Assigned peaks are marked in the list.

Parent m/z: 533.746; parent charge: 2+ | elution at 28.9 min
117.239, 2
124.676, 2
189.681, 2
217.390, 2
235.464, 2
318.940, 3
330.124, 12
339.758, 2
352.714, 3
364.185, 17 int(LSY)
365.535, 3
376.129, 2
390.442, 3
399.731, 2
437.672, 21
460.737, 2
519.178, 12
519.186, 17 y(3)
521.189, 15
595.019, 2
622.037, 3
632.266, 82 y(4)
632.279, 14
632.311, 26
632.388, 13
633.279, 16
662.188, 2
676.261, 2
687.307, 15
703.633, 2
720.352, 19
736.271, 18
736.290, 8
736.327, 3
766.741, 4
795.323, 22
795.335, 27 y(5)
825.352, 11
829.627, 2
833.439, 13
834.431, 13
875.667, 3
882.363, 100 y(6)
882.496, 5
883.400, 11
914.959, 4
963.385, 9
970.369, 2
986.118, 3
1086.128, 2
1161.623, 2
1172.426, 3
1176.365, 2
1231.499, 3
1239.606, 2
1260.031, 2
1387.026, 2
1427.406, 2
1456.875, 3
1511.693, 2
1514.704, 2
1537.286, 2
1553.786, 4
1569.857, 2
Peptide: ALSYLY[+79.9663]EK
Estimated confidence: 95%
Next best: none in contention
Modified residues: phosphorylation on Y6
Formula: C47H72N9O17P
Monoisotopic mass: 1065.4784 Da
Intensity explained: 39%
Protein match: Kynurenine--oxoglutarate transaminase 3 (KYAT3, Q6YP21)
Organism: Homo sapiens
Precursor neutral mass: 1065.477 Da
Order taken from the database: A1-L2, Y6-K8

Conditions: The sample under study is from Homo sapiens. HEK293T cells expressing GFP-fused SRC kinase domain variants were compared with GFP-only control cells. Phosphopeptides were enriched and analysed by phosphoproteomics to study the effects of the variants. Protein digestion was performed with trypsin.